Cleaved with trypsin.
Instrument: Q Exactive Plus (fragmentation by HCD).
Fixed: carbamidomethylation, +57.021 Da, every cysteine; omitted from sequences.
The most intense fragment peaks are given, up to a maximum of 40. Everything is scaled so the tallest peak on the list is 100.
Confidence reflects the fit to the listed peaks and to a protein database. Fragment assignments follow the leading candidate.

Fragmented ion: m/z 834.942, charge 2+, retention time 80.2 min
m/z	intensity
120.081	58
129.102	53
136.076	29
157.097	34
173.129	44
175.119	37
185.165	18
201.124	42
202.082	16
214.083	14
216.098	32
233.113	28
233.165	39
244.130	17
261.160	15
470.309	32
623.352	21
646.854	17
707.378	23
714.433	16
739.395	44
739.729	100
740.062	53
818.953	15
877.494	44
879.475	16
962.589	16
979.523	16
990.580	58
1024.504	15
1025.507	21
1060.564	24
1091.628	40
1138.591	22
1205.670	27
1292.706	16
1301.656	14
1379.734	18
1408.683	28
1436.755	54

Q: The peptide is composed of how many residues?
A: It has 15 residues.

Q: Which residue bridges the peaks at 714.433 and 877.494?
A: The spacing of 163.061 matches tyrosine (Y), whose residue mass is 163.063.

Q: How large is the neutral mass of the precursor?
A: 1667.869 Da, calculated as (m/z − 1.00728) × 2.

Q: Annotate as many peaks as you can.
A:
- F immonium, 120.081
- GV-CO internal, 129.102
- Y immonium, 136.076
- GV internal, 157.097
- a2, 173.129
- b2, 201.124
- NS internal, 202.082
- TN internal, 216.098
- y2, 233.113
- SGV internal, 244.130
- b4, 470.309
- b11++, 646.854
- b6, 714.433
- b7, 877.494
- a8, 962.589
- b8, 990.580
- b9, 1091.628
- b10, 1205.670
- b11, 1292.706
- b12, 1379.734
- b13, 1436.755

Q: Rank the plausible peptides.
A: TVIRPFYLTNSSGVD
Confidence: 90%
Close rivals: none in contention